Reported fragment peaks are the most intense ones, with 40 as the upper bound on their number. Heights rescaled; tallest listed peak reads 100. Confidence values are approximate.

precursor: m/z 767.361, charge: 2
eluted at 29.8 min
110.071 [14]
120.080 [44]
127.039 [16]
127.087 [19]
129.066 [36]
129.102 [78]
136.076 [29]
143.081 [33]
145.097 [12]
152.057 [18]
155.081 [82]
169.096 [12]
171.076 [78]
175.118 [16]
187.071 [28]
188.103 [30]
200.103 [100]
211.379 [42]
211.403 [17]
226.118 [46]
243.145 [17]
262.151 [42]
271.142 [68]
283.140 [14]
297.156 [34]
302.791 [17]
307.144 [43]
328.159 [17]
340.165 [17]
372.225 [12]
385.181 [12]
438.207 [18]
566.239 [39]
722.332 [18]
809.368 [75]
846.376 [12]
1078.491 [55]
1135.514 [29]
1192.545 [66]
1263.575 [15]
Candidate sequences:
1) AGAAAGGP[+15.9949]GVSGVC[+57.0215]VC[+57.0215]K [0.70]
2) something else [0.30]
Peak labels: 129.07 = b2 | 129.10 = y1-18 | 143.08 = internal-AA | 171.08 = internal-GP[+15.9949] | 200.10 = b3 | 243.15 = a4 | 271.14 = b4 | 307.14 = y2 | 438.21 = b7-18 | 566.24 = y4 | 722.33 = y6 | 809.37 = y7 | 1078.49 = y10 | 1135.51 = y11 | 1192.55 = y12 | 1263.58 = y13

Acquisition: Derived from Homo sapiens. The sample: material: left anterior descending coronary artery, distal segment. Proteins were subjected to digestion with trypsin. Spectra were recorded on Q Exactive HF using HCD fragmentation.